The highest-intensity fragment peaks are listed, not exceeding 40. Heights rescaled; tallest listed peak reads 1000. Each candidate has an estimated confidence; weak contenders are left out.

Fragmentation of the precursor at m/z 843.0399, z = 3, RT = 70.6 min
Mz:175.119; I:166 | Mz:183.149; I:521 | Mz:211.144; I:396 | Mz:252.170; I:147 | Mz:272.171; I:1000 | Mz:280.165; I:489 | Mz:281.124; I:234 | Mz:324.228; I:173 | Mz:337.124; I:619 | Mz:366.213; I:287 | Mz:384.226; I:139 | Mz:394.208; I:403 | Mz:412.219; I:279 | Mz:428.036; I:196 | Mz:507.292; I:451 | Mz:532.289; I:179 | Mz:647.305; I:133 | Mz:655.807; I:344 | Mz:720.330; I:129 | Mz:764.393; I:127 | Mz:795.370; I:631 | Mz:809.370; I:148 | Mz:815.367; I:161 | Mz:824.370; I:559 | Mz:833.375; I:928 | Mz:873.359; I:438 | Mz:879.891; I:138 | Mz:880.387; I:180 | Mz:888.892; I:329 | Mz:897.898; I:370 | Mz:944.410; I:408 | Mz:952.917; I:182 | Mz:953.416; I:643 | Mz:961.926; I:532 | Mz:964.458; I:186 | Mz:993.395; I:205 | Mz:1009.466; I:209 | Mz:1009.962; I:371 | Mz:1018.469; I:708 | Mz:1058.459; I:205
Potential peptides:
* GGS[Phospho]PIIQEPEEPSEHREESSPR: 0.90
Mods: phosphorylation on S3; Formula: C101H160N31O43P; Error: -1.8 ppm; Intensity explained: 63%; Backbone bonds with an ion: 8 of 21; Measured neutral mass: 2526.098 Da; Residues the ladder does not order: G1-I5, P9-E10, P12-S20
Ion assignments: 272.171 y(2), 833.375 y(14)(2+), 1018.469 y(17)(2+), 953.416 y(16)-NH3(2+), 824.370 y(14)-H2O(2+), 961.926 y(16)(2+), 183.149 internal PI-CO, 507.292 b(6)-H3PO4, 394.208 b(5)-H3PO4, 211.144 internal PI, 1009.962 y(17)-NH3(2+), 897.898 y(15)(2+), 655.807 y(11)(2+), 888.892 y(15)-H2O(2+), 281.124 b(4)-H3PO4, 1009.466 y(17)-H2O(2+), 952.917 y(16)-H2O(2+), 324.228 internal PII, 175.119 y(1), 720.330 y(12)(2+), 764.393 b(8)-H3PO4

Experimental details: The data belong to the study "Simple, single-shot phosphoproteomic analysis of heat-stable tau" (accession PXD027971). Organisms in this study: Macaca mulatta and Rattus norvegicus. Experimental condition: material: dorsolateral prefrontal cortex; time: 25.3 years of age; age group: aged; extract: heat-stable fraction, TiO2 phosphopeptide enrichment. Cleaved with trypsin. Acquisition was done on Q Exactive.